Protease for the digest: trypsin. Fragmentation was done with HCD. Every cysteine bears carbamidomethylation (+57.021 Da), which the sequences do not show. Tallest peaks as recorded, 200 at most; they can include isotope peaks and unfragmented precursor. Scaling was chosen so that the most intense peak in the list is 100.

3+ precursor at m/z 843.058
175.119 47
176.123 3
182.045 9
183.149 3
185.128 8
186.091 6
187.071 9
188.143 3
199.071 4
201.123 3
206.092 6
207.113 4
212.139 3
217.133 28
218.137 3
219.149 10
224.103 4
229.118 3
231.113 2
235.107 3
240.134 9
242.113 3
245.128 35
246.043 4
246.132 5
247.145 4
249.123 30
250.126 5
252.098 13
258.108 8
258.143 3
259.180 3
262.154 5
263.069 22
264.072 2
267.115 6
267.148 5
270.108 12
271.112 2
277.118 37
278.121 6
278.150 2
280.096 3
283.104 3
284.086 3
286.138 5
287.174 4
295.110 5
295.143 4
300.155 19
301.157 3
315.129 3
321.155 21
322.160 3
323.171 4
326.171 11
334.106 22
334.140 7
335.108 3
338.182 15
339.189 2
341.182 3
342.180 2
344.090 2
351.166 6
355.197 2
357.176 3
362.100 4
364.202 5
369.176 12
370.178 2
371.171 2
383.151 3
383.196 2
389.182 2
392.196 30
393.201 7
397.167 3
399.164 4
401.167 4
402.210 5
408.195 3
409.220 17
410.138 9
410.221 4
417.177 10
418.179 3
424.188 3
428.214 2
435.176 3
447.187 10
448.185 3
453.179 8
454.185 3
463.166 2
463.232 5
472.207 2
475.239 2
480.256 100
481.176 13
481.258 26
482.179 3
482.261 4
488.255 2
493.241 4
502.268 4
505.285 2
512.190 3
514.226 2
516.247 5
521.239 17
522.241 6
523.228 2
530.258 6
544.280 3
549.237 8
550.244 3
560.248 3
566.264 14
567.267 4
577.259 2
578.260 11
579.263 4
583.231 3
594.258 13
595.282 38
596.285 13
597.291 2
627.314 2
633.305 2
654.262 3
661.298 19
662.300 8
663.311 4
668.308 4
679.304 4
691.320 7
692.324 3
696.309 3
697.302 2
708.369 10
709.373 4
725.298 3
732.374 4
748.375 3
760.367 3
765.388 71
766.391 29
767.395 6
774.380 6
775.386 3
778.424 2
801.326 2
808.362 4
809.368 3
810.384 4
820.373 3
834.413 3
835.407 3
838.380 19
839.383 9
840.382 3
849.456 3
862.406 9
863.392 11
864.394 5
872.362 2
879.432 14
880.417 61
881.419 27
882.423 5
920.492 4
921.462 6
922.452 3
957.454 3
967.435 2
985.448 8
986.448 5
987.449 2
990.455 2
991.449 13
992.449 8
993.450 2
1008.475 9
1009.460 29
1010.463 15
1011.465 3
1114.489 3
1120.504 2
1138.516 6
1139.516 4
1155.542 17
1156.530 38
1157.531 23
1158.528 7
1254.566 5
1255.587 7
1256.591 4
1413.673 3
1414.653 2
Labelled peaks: 175.119 y1; 176.123 y1 iso1; 185.128 b2; 187.071 int. AD; 201.123 int. TV; 207.113 int. AY-CO; 217.133 int. FP-CO; 218.137 int. FP-CO iso1; 219.149 int. VF-CO; 229.118 int. ID; 235.107 int. AY; 240.134 int. GTV-H2O; 245.128 int. FP; 246.132 int. FP iso1; 247.145 int. VF; 249.123 int. FE-CO; 250.126 int. FE-CO iso1; 258.108 int. DAA; 258.143 int. GTV; 263.069 int. DM[Oxidation]; 264.072 int. DM[Oxidation] iso1; 267.115 int. M[Oxidation]F-CO; 267.148 int. FF-CO; 277.118 int. FE; 278.121 int. FE iso1; 286.138 int. N[Deamidated]GI; 295.110 int. M[Oxidation]F; 295.143 int. FF; 300.155 b3; 301.157 b3 iso1; 321.155 y2-NH3; 322.160 y2-NH3 iso1; 334.106 int. ADM[Oxidation]; 334.140 int. FEG; 335.108 int. ADM[Oxidation] iso1; 338.182 y2; 339.189 y2 iso1; 357.176 int. GIDA; 383.196 y7++; 392.196 y3-NH3; 393.201 y3-NH3 iso1; 401.167 int. N[Deamidated]GID; 409.220 y3; 410.138 int. DM[Oxidation]F; 410.221 y3 iso1; 424.188 int. FFE; 447.187 b4; 463.232 y4-NH3; 480.256 y4; 481.176 int. ADM[Oxidation]F; 481.258 y4 iso1; 482.179 int. ADM[Oxidation]F iso1; 482.261 y4 iso2; 521.239 int. PFFE; 522.241 int. PFFE iso1; 530.258 b5-CH4SO; 566.264 a5; 567.267 a5 iso1; 578.260 y5-NH3; 579.263 y5-NH3 iso1; 594.258 b5; 595.282 y5; 596.285 y5 iso1; 597.291 y5 iso2; 627.314 b6-CH4SO; 679.304 int. PFFEGT; 708.369 y6; 709.373 y6 iso1; 765.388 y7; 766.391 y7 iso1; 767.395 y7 iso2; 774.380 b7-CH4SO; 775.386 b7-CH4SO iso1; 810.384 a7; 820.373 b7-H2O; 838.380 b7; 839.383 b7 iso1; 840.382 b7 iso2; 862.406 y8-H2O; 863.392 y8-NH3; 864.394 y8-NH3 iso1; 880.417 y8; 881.419 y8 iso1; 882.423 y8 iso2; 957.454 a8; 985.448 b8; 986.448 b8 iso1; 987.449 b8 iso2; 991.449 y9-H2O; 992.449 y9-H2O iso1; 993.450 y9-H2O iso2; 1009.460 y9; 1010.463 y9 iso1; 1011.465 y9 iso2; 1114.489 b9; 1138.516 y10-H2O; 1139.516 y10-H2O iso1; 1156.530 y10; 1157.531 y10 iso1; 1158.528 y10 iso2; 1255.587 y11; 1256.591 y11 iso1; 1413.673 y13
Peptide matches:
  IADM[Oxidation]FPFFEGTVFEN[Deamidated]GIDAAYR - 0.99
Molecular formula: C117H163N25O36S; Bond coverage: 18 of 21; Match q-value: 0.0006; Stretches of unproven order: I1-A2, P6-F7, G10-T11